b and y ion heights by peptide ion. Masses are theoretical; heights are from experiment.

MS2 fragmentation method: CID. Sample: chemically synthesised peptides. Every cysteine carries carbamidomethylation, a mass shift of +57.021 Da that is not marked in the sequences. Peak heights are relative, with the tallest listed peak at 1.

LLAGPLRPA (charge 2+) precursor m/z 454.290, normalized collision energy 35
187.108 (I=0.07) y2
227.175 (I=0.40) b2
228.650 (I=0.02) y4^2+
277.176 (I=0.08) y5^2+
298.213 (I=0.12) b3
341.206 (I=0.18) y7^2+
343.209 (I=0.05) y3
355.234 (I=0.12) b4
361.240 (I=0.03) b7^2+
397.748 (I=0.11) y8^2+
409.766 (I=0.10) b8^2+
553.346 (I=0.21) y5
565.371 (I=0.03) b6
610.367 (I=0.27) y6
681.404 (I=1.00) y7
721.472 (I=0.10) b7
794.488 (I=0.02) y8

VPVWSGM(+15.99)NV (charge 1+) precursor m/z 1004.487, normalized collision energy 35
296.197 (I=0.03) b3
379.165 (I=0.04) y3
436.186 (I=0.02) y4
482.276 (I=0.22) b4
523.218 (I=0.09) y5
569.308 (I=0.14) b5
626.330 (I=0.09) b6
709.297 (I=1.00) y6
773.365 (I=0.37) b7
808.366 (I=0.13) y7
887.408 (I=0.87) b8
905.419 (I=0.67) y8

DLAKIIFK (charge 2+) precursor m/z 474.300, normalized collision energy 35
147.113 (I=0.08) y1
229.118 (I=0.31) b2
294.181 (I=0.23) y2
300.155 (I=0.08) b3
324.726 (I=0.04) y5^2+
360.244 (I=0.31) y6^2+
401.247 (I=0.01) b7^2+
407.265 (I=0.15) y3
416.786 (I=0.93) y7^2+
428.250 (I=0.07) b4
520.349 (I=0.33) y4
541.334 (I=0.11) b5
648.444 (I=0.40) y5
654.419 (I=0.22) b6
719.481 (I=1.00) y6
801.487 (I=0.22) b7

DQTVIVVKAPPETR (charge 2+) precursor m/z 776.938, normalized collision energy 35
244.093 (I=0.05) b2
276.167 (I=0.13) y2
345.140 (I=0.03) b3
405.209 (I=0.03) y3
442.266 (I=0.05) b8^2+
444.209 (I=0.08) b4
498.795 (I=0.05) y9^2+
502.262 (I=0.08) y4
555.338 (I=0.15) y10^2+
557.293 (I=0.13) b5
599.315 (I=1.00) y5
604.872 (I=0.10) y11^2+
639.359 (I=0.10) b12^2+
655.396 (I=0.15) y12^2+
656.361 (I=0.18) b6
670.352 (I=0.72) y6
719.425 (I=0.15) y13^2+
755.430 (I=0.26) b7
798.447 (I=0.41) y7
883.525 (I=0.05) b8
897.515 (I=0.41) y8
954.562 (I=0.59) b9
996.584 (I=0.38) y9
1109.668 (I=0.33) y10
1148.667 (I=0.05) b11
1277.710 (I=0.10) b12
1378.758 (I=0.05) b13

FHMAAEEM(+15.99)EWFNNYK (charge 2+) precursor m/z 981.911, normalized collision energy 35
285.135 (I=0.30) b2
310.176 (I=0.06) y2
408.671 (I=0.02) b7^2+
416.175 (I=0.34) b3
424.219 (I=0.14) y3
482.189 (I=0.03) b8^2+
487.212 (I=0.15) b4
500.730 (I=0.01) y7^2+
538.262 (I=0.54) y4
546.710 (I=0.03) b9^2+
558.249 (I=0.24) b5
574.247 (I=0.21) y8^2+
639.750 (I=0.09) b10^2+
685.330 (I=0.76) y5
687.292 (I=0.35) b6
703.290 (I=0.17) y10^2+
713.284 (I=0.02) b11^2+
738.809 (I=0.04) y11^2+
770.305 (I=0.03) b12^2+
816.334 (I=0.28) b7
827.327 (I=0.14) b13^2+
839.847 (I=0.07) y13^2+
871.410 (I=0.93) y6
908.858 (I=0.69) b14^2+
963.370 (I=0.42) b8
1000.452 (I=0.43) y7
1092.412 (I=0.70) b9
1147.488 (I=0.19) y8
1276.530 (I=0.38) y9
1278.492 (I=0.73) b10
1405.573 (I=0.42) y10
1425.560 (I=0.51) b11
1476.610 (I=0.35) y11
1539.603 (I=0.20) b12
1547.647 (I=0.46) y12
1653.646 (I=0.16) b13
1678.688 (I=1.00) y13
1816.709 (I=0.06) b14

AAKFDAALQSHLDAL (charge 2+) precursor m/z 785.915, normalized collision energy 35
418.245 (I=0.11) b4
431.250 (I=0.02) y4
484.264 (I=0.02) y9^2+
502.264 (I=0.05) b10^2+
533.272 (I=0.23) b5
568.309 (I=0.11) y5
570.793 (I=0.11) b11^2+
604.309 (I=0.16) b6
627.336 (I=0.23) b12^2+
650.830 (I=0.05) y12^2+
655.341 (I=0.57) y6
675.346 (I=0.23) b7
684.849 (I=0.64) b13^2+
714.878 (I=0.32) y13^2+
720.367 (I=1.00) b14^2+
750.396 (I=0.14) y14^2+
896.484 (I=0.25) y8
916.489 (I=0.20) b9
967.521 (I=0.20) y9
1003.521 (I=0.09) b10
1038.558 (I=0.25) y10
1140.580 (I=0.11) b11
1153.585 (I=0.27) y11
1300.653 (I=0.23) y12

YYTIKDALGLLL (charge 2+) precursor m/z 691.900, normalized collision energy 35
245.186 (I=0.25) y2
327.134 (I=0.06) b2
358.270 (I=0.02) y3
415.292 (I=0.06) y4
421.771 (I=0.02) y8^2+
428.182 (I=0.06) b3
513.269 (I=0.07) b9^2+
528.376 (I=0.08) y5
528.837 (I=0.02) y10^2+
541.266 (I=0.08) b4
569.811 (I=0.68) b10^2+
599.413 (I=0.05) y6
626.353 (I=1.00) b11^2+
669.361 (I=0.18) b5
714.440 (I=0.03) y7
784.388 (I=0.02) b6
842.535 (I=0.11) y8
855.425 (I=0.07) b7
955.619 (I=0.04) y9
968.509 (I=0.23) b8
1025.530 (I=0.10) b9
1056.666 (I=0.14) y10
1138.614 (I=0.71) b10
1251.698 (I=0.04) b11

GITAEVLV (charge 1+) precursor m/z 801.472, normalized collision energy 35
472.240 (I=0.06) b5
530.318 (I=0.02) y5
571.309 (I=0.55) b6
631.366 (I=0.02) y6
684.393 (I=1.00) b7

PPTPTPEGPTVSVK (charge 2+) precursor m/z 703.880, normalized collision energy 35
246.181 (I=0.09) y2
296.160 (I=0.27) b3
333.213 (I=0.24) y3
393.213 (I=0.06) b4
432.282 (I=0.15) y4
457.253 (I=0.36) y9^2+
494.261 (I=0.36) b5
507.777 (I=0.21) y10^2+
533.329 (I=0.06) y5
556.303 (I=0.39) y11^2+
591.314 (I=0.12) b6
606.827 (I=0.21) y12^2+
630.382 (I=0.30) y6
655.354 (I=0.58) y13^2+
687.404 (I=1.00) y7
720.356 (I=0.33) b7
777.378 (I=0.21) b8
816.446 (I=0.15) y8
874.430 (I=0.03) b9
913.499 (I=0.85) y9
975.478 (I=0.30) b10
1014.547 (I=0.12) y10
1074.547 (I=0.27) b11
1111.599 (I=0.82) y11
1161.579 (I=0.21) b12
1212.647 (I=0.15) y12
1260.647 (I=0.21) b13
1309.700 (I=0.06) y13

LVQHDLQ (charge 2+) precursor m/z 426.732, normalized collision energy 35
147.076 (I=0.34) y1
213.160 (I=0.29) b2
260.160 (I=0.07) y2
297.156 (I=0.02) b5^2+
320.656 (I=0.01) y5^2+
341.218 (I=0.05) b3
353.698 (I=0.08) b6^2+
370.190 (I=0.05) y6^2+
375.187 (I=0.04) y3
478.277 (I=0.10) b4
512.246 (I=0.07) y4
593.304 (I=0.12) b5
640.305 (I=0.65) y5
706.388 (I=1.00) b6
739.373 (I=0.06) y6

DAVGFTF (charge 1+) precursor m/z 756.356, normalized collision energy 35
267.134 (I=0.05) y2
286.140 (I=0.02) b3
343.161 (I=0.06) b4
414.202 (I=0.06) y3
471.224 (I=0.12) y4
490.230 (I=0.77) b5
570.292 (I=0.36) y5
591.277 (I=1.00) b6
641.329 (I=0.01) y6

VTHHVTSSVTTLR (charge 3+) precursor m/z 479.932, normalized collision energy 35
175.119 (I=0.04) y1
201.123 (I=0.05) b2
238.124 (I=0.01) b4^2+
245.653 (I=0.05) y4^2+
287.658 (I=0.02) b5^2+
288.203 (I=0.08) y2
295.187 (I=0.04) y5^2+
338.182 (I=0.28) b3
381.698 (I=0.17) b7^2+
389.251 (I=0.24) y3
425.214 (I=0.33) b8^2+
432.743 (I=0.03) y8^2+
475.241 (I=0.03) b4
490.298 (I=1.00) y4
525.272 (I=0.14) b10^2+
550.807 (I=0.04) y10^2+
574.310 (I=0.07) b5
575.796 (I=0.03) b11^2+
589.367 (I=0.20) y5
619.336 (I=0.28) y11^2+
632.338 (I=0.01) b12^2+
669.860 (I=0.06) y12^2+
675.357 (I=0.08) b6
676.399 (I=0.13) y6
762.389 (I=0.03) b7
763.431 (I=0.16) y7
849.421 (I=0.08) b8
864.479 (I=0.03) y8
948.490 (I=0.02) b9